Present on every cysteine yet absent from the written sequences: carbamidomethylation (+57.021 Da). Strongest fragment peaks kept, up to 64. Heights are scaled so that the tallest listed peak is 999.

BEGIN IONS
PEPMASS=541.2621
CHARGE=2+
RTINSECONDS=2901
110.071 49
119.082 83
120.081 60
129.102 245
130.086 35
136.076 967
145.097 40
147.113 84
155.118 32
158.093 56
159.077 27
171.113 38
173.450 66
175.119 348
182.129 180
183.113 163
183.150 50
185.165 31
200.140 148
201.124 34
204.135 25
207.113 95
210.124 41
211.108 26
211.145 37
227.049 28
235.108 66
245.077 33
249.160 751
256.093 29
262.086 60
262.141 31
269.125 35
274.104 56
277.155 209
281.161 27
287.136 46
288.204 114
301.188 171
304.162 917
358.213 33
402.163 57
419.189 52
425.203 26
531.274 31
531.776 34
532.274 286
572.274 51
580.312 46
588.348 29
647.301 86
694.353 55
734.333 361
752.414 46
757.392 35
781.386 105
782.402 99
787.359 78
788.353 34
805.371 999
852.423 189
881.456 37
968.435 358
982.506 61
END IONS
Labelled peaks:
ion	m/z
immonium Y	136.08
y(1)-NH3	158.09
internal-AS	159.08
y(1)	175.12
internal-YA-CO	207.11
internal-YA	235.11
internal-DE	245.08
a(2)	249.16
internal-ASD-H2O	256.09
internal-ASD	274.10
b(2)	277.16
y(2)-NH3	287.14
y(2)	304.16
y(3)-NH3	402.16
y(3)	419.19
y(4)	532.27
y(5)	647.30
y(6)	734.33
y(7)-H2O	787.36
y(7)	805.37
y(8)	968.44
Suggested sequence: IYASDIDER
Confidence in the match: confident
Competing matches: none
Mods: none; Calculated monoisotopic mass: 1080.5088 Da; Matched intensity: 67%; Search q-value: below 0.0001; From protein: Uncharacterized protein (HMPREF0397_0737, D5RC02); Precursor neutral mass: 1080.510 Da; Residues whose order the peaks leave open: none
Likely also present: QVASNYELR/2 at m/z 540.28, with y(2) 288.20, y(4) 580.31, y(5) 694.35, y(6) 781.39, y(7) 852.42

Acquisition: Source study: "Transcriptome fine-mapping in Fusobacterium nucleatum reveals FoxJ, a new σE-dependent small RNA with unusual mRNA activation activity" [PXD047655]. Organism: Fusobacterium nucleatum subsp. nucleatum ATCC 23726. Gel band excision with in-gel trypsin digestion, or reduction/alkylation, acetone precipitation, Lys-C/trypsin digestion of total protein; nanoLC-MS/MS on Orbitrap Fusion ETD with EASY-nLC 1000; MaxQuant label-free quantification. Digestion of the proteins employed trypsin. Note that the data were acquired on Orbitrap Fusion with HCD fragmentation.